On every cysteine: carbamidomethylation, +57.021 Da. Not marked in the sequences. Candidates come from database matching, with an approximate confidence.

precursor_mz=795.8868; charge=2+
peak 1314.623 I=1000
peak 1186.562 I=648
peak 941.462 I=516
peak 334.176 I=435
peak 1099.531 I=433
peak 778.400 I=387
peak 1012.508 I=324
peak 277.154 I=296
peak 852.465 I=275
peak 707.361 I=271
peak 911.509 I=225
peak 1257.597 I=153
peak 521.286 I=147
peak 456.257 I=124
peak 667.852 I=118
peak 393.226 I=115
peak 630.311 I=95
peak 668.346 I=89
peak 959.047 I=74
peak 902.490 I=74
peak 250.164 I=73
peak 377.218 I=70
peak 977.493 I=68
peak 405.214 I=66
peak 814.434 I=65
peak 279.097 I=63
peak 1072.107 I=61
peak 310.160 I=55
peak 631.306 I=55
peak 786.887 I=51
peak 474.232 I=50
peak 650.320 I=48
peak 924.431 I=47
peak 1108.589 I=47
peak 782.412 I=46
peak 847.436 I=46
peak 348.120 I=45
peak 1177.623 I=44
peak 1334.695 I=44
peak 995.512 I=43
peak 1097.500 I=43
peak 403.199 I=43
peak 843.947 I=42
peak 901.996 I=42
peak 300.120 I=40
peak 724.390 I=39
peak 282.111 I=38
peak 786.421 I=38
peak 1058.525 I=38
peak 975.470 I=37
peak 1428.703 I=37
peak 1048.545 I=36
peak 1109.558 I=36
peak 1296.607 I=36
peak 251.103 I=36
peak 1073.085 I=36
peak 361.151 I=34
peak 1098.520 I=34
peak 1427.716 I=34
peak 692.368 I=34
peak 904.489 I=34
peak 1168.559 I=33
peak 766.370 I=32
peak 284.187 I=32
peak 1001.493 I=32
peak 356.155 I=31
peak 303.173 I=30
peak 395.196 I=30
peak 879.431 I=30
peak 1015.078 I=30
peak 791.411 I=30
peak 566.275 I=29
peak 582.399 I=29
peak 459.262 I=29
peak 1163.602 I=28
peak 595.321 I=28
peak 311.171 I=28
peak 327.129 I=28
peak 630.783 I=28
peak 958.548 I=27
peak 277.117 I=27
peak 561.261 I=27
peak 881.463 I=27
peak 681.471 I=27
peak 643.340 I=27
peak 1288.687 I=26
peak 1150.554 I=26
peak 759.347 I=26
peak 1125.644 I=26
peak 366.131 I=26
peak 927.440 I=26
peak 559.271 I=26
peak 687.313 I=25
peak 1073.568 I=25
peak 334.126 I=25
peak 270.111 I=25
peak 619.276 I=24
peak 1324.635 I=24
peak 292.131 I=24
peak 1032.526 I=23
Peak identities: 393.23 (y3 +FAR) | 521.29 (y4 +Q) | 707.36 (y5 +W) | 778.40 (y6 +A) | 941.46 (y7 +Y) | 1012.51 (y8 +A) | 1099.53 (y9 +S) | 1186.56 (y10 +S) | 1257.60 (y11 +A) | 1314.62 (y12 +G) | 1427.72 (y13 +L) | 277.15 (b2 +YL) | 334.18 (b3 +G) | 405.21 (b4 +A) | 650.32 (b7 +SSA) | 924.43 (y7-NH3) | 1168.56 (y10-H2O) | 1296.61 (y12-H2O) | 474.23 (b5-H2O) | 561.26 (b6-H2O) | 377.22 (a4) | 786.89 (prec-H2O++)
Possible sequences:
1) YLGASSAYAWQFAR | very high
PTMs: none; Calculated monoisotopic mass: 1589.7627 Da; Intensity explained: 59%; Bond coverage: 11 of 13; Observed mass: 1589.759 Da

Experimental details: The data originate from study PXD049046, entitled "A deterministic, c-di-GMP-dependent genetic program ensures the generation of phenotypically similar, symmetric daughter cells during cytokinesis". The sample under study is from Myxococcus xanthus. The peptides result from digestion with trypsin. The instrument was Orbitrap Exploris 480, and the fragmentation method was HCD.